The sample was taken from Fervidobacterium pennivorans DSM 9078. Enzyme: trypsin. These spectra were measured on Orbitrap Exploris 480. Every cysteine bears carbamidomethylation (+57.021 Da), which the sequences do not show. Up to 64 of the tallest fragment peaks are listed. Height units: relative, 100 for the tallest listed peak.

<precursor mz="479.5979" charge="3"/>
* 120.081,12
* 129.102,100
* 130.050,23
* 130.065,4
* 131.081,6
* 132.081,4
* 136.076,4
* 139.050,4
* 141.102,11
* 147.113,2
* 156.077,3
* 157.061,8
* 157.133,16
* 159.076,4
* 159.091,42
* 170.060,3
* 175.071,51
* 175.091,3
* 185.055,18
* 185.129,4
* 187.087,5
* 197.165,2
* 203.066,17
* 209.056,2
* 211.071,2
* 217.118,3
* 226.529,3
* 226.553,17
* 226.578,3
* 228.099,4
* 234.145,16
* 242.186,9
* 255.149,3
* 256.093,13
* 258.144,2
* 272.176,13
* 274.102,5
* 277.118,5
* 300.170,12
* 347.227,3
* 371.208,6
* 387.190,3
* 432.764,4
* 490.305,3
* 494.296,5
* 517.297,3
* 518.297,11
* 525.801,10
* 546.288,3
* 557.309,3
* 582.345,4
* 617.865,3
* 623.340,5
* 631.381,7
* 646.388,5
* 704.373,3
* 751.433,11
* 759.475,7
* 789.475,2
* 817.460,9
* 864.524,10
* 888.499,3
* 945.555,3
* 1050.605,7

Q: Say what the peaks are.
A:
- 175.07: a2
- 159.09: immonium W
- 185.06: b2-H2O
- 203.07: b2
- 157.13: int(AL-CO)
- 234.15: y2
- 272.18: int(LW-CO)
- 256.09: b3-H2O
- 300.17: int(LW)
- 120.08: immonium F
- 751.43: y6
- 518.30: int(LKEF)
- 864.52: y7
- 525.80: y8(2+)
- 242.19: int(LK)
- 1050.61: y8
- 131.08: int(SA-CO)
- 371.21: int(ALW)
- 623.34: y5
- 494.30: y4
- 277.12: int(EF)
- 274.10: b3
- 185.13: int(AL)
- 432.76: y7(2+)
- 582.35: y9(2+)
- 159.08: int(SA)
- 517.30: y8-NH3(2+)
- 617.87: y10(2+)
- 387.19: b4
- 217.12: y2-NH3
- 347.23: y3
- 557.31: int(WLKE)
- 258.14: int(KE)

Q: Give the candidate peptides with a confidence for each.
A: DSALWLKEFLKS
Match confidence: secure